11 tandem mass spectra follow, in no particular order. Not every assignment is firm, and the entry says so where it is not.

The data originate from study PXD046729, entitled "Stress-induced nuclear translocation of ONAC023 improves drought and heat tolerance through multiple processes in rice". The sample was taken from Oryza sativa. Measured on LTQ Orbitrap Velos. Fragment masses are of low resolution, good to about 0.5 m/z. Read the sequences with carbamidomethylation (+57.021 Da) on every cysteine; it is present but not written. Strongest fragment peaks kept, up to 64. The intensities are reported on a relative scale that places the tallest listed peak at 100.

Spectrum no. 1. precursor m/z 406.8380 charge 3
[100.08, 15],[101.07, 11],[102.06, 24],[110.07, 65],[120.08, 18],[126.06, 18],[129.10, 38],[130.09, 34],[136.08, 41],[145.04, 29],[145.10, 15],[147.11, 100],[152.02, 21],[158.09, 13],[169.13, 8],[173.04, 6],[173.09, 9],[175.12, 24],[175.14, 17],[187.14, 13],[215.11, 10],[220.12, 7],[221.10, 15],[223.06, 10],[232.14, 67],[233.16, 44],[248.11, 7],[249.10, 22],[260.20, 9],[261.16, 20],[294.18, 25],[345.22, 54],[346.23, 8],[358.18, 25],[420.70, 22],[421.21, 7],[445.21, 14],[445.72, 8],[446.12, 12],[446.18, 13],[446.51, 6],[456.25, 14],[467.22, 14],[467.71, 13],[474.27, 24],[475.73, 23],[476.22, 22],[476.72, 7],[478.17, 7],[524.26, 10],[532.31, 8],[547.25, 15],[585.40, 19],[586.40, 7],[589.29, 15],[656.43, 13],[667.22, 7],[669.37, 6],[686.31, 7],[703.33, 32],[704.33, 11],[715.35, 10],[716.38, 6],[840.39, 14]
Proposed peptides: not identified

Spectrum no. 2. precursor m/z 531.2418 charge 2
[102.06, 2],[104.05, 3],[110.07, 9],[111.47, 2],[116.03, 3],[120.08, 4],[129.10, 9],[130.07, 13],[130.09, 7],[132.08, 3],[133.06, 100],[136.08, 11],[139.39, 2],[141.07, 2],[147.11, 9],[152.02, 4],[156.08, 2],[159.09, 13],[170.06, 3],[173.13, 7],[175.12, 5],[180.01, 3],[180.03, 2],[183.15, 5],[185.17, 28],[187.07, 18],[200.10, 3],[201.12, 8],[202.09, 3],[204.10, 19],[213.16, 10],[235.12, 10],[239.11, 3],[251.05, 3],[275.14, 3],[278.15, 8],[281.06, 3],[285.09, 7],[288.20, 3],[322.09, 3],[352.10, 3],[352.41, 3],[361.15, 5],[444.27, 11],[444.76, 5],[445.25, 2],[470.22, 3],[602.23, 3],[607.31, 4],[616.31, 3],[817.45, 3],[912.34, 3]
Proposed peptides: no peptide assigned

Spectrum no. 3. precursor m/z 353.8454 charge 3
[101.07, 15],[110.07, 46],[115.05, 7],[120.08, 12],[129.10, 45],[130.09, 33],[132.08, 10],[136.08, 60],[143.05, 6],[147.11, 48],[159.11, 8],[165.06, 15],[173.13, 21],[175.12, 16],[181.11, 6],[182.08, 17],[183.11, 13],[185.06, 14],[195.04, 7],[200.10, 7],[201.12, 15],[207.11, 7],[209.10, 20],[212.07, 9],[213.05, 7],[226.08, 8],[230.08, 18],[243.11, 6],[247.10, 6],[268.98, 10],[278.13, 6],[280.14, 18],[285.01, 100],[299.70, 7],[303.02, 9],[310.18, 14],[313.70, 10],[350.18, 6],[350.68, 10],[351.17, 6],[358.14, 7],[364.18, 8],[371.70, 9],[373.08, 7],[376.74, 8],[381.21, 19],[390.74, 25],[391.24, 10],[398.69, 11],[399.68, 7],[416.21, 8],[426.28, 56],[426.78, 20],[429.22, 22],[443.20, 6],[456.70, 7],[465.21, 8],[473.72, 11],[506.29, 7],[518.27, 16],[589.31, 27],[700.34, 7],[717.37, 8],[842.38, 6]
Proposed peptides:
  EPNKAKY(ph)K isolated at M+2 (0.90)
  EPN(deam)KAKY(ph)K isolated at M+1 (0.10)
The extra dalton could be deamidation or an isotope peak.
Explained intensity: 19%
Peak labels for the first candidate:
147.11	y1+
518.27	y3+
589.31	y4+
717.37	y5+
416.21	y6++
465.21	y7++
129.10	y1-H2O+
373.08	y2-NH3+
700.34	y5-NH3+
209.10	b2-H2O+

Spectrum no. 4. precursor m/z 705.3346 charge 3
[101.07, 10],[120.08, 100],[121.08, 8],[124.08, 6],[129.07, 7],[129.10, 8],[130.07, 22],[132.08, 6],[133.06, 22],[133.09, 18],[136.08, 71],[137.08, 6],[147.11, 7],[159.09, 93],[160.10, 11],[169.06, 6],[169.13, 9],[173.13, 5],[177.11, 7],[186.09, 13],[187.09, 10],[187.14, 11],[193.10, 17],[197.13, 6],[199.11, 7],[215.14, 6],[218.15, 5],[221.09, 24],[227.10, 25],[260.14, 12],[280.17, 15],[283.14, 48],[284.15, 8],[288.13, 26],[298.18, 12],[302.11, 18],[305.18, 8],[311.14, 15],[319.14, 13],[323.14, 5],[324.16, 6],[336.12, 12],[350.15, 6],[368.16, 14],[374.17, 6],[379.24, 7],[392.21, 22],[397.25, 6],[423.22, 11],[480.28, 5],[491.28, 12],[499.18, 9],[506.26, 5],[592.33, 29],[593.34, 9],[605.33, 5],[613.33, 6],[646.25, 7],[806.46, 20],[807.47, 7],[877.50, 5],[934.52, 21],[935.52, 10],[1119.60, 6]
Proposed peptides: unassigned

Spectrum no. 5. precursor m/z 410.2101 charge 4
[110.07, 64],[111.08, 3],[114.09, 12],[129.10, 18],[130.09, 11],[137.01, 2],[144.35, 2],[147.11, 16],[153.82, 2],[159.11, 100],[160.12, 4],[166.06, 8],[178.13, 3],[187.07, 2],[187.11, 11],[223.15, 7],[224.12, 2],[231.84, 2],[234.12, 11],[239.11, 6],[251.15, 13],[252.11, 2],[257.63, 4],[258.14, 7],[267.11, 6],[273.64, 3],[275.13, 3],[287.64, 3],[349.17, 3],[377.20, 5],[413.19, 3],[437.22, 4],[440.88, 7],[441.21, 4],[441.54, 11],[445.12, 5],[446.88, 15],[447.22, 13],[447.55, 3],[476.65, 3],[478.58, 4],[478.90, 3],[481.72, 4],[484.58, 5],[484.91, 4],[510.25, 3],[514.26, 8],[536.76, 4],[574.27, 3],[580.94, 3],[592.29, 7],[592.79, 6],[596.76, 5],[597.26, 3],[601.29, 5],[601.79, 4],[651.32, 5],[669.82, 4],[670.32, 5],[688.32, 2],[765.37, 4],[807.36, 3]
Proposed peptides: no peptide assigned

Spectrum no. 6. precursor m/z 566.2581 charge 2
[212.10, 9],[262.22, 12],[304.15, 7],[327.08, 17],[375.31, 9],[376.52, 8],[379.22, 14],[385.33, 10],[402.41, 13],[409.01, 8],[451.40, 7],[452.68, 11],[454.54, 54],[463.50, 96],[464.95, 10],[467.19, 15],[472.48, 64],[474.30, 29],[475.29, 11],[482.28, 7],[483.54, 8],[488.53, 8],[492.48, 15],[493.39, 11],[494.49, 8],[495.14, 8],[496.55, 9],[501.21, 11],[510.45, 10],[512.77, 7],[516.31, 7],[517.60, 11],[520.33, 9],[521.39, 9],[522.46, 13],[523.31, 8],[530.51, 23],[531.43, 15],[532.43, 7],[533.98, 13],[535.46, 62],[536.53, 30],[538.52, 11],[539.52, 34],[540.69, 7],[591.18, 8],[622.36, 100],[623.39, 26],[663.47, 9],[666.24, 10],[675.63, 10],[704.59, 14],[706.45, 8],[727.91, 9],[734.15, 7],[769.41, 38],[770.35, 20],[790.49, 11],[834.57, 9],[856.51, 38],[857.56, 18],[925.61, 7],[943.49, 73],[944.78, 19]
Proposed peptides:
  VSS(ph)QRTESR isolated at M+2 (0.75)
  VSSQRT(ph)ESR isolated at M+2 (0.10)
  VS(ph)SQRTESR isolated at M+2 (0.10)
The doubt is over which residue is modified.
Peak labels for the first candidate:
262.22	y2+
943.49	y7+
472.48	y7++
482.28	b4+

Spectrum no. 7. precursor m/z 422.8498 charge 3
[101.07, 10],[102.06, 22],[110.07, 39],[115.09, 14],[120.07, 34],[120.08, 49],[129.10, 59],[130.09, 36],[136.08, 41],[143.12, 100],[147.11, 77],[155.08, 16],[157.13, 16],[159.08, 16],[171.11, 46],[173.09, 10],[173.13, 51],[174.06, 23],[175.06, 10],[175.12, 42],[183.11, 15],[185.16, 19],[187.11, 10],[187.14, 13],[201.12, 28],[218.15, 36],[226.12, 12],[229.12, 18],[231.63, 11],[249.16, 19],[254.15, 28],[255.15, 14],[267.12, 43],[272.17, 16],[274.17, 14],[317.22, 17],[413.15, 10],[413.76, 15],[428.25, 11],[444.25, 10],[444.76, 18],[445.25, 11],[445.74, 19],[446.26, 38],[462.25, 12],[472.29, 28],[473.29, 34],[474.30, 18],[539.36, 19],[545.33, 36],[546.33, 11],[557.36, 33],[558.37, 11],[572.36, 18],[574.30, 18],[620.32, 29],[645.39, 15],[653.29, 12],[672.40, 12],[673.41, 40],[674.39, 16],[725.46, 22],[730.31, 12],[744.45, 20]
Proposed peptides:
  NMMITGFS(ph)SAK (0.40)
  NMMITGFSS(ph)AK (0.30)
  NMMIT(ph)GFSSAK (0.25)
The doubt is over which residue is modified.
Peak labels for the first candidate:
147.11	y1+
218.15	y2+
445.74	y8++
129.10	y1-H2O+
201.12	y2-NH3+
462.25	y9-H3PO4++ or a4+
472.29	y4+ or b4-H2O+
120.08	Imm-F

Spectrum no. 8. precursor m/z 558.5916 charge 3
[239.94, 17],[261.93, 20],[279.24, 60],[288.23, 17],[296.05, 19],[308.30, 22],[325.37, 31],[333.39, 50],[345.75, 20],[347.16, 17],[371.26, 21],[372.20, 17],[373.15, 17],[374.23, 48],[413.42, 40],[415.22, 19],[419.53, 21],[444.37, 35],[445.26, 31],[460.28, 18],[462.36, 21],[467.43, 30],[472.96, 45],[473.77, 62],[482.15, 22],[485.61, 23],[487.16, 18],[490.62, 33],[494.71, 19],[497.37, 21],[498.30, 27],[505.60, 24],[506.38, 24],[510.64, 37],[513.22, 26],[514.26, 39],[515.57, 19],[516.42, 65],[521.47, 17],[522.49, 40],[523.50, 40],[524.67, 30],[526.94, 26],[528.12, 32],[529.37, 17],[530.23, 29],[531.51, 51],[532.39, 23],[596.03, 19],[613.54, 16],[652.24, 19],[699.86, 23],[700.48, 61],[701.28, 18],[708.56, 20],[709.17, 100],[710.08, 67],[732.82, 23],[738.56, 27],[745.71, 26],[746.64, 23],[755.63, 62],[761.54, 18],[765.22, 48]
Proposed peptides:
  YVFPPQVGS(ph)SSAAQR (0.70)
  YVFPPQVGSS(ph)SAAQR (0.20)
  YVFPPQVGSSS(ph)AAQR (0.05)
The doubt is over which residue is modified.
Peak labels for the first candidate:
374.23	y3+
528.12	b9++

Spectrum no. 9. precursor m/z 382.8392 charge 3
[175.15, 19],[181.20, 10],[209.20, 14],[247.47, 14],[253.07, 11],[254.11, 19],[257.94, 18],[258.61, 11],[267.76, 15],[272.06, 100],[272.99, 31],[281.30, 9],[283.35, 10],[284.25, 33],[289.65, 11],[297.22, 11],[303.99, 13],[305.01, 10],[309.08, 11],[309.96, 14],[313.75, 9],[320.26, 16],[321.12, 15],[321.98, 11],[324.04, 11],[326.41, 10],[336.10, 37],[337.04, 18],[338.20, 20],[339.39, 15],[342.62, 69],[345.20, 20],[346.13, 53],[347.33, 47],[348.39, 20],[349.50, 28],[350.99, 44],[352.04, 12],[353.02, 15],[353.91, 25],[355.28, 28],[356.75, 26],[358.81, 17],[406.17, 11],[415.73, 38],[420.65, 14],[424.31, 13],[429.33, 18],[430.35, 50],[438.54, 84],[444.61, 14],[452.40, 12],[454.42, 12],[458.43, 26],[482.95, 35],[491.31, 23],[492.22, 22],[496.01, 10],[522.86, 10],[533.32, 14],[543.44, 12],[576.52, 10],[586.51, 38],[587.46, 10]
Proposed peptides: not identified

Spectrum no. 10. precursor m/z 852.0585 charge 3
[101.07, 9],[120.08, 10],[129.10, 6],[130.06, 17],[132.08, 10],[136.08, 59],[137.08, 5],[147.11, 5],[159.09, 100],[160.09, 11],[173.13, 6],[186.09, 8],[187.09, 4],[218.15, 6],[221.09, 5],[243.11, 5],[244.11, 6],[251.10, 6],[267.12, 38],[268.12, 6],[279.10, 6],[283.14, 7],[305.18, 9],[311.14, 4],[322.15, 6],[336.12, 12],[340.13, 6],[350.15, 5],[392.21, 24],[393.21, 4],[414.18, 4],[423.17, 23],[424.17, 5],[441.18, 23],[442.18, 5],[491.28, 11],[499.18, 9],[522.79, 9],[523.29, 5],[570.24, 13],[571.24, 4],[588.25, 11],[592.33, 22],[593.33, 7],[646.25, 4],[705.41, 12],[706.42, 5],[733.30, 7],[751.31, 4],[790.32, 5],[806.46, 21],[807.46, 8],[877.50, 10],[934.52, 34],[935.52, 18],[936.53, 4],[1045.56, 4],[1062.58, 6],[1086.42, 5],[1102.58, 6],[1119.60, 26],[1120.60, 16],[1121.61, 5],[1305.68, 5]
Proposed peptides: none found

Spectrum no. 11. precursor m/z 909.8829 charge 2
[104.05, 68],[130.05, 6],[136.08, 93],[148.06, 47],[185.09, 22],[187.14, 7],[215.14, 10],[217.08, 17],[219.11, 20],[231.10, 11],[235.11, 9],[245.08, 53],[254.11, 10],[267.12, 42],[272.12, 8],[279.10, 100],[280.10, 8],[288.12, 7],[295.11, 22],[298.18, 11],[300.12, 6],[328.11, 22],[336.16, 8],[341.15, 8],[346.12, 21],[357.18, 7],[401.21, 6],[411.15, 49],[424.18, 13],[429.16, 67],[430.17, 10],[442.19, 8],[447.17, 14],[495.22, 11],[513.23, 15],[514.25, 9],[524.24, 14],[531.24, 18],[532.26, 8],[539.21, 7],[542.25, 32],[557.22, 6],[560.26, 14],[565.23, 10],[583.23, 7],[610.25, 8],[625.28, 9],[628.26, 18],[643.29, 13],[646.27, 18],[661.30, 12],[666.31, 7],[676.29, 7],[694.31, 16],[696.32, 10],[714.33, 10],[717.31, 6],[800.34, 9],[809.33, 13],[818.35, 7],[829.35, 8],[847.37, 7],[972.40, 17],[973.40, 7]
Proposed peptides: no confident match